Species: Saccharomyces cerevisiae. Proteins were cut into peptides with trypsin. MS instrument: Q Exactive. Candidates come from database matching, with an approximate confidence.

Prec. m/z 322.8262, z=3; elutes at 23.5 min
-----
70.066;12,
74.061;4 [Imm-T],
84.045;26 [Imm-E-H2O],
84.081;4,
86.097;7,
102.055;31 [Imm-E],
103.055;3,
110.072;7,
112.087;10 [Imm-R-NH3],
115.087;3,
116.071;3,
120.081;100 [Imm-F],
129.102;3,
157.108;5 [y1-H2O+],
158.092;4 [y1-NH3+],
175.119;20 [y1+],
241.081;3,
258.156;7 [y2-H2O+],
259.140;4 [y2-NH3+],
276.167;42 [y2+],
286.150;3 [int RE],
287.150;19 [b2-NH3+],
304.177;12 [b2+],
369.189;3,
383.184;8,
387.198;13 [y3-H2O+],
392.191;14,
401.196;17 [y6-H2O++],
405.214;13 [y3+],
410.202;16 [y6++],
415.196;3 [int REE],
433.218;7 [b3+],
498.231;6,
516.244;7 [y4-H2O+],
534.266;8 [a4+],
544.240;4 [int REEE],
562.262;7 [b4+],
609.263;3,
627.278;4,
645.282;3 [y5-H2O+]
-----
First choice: FREEETR (prob. 0.99)
Calculated mass: 965.4567 Da | Mass error: +0.1 ppm | Explained intensity: 82% | Cleavages seen: 6 of 6 | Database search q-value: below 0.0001 | Residues the ladder does not order: none